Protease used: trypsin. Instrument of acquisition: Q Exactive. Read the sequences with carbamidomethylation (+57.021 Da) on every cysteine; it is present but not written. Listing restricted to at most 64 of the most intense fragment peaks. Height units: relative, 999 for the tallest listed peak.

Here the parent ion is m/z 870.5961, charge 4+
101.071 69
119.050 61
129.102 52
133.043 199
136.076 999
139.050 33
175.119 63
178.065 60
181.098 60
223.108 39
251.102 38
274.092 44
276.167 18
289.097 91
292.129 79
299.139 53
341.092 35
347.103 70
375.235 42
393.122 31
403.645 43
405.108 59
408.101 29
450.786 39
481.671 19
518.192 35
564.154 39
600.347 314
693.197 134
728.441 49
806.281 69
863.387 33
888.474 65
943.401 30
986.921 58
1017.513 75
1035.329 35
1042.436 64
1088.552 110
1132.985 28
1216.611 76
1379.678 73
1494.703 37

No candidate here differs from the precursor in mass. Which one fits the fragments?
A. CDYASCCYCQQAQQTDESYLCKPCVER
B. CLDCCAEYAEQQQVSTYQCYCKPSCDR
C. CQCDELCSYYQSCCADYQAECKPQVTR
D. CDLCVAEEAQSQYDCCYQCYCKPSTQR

Answer: C
Matched b and y ions: 1 for A, 1 for B, 18 for C and 1 for D.

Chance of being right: 0.99
Fragment assignments:
136.08	immonium Y
600.35	y5
133.04	a1
693.20	b5
1088.55	y9
289.10	b2
292.13	int. YQ
1216.61	y10
1017.51	y8
1379.68	y11
347.10	int. CAD
806.28	b6
101.07	immonium Q
888.47	y7
1042.44	y17-NH3 2+
175.12	y1
405.11	int. CDE
986.92	y16 2+
728.44	y6
375.24	y3
223.11	int. SY-CO
564.15	b4
251.10	int. SY
1494.70	y12
518.19	int. CDEL
1035.33	b8-H2O
863.39	y14 2+
943.40	y15 2+
408.10	int. SCC
276.17	y2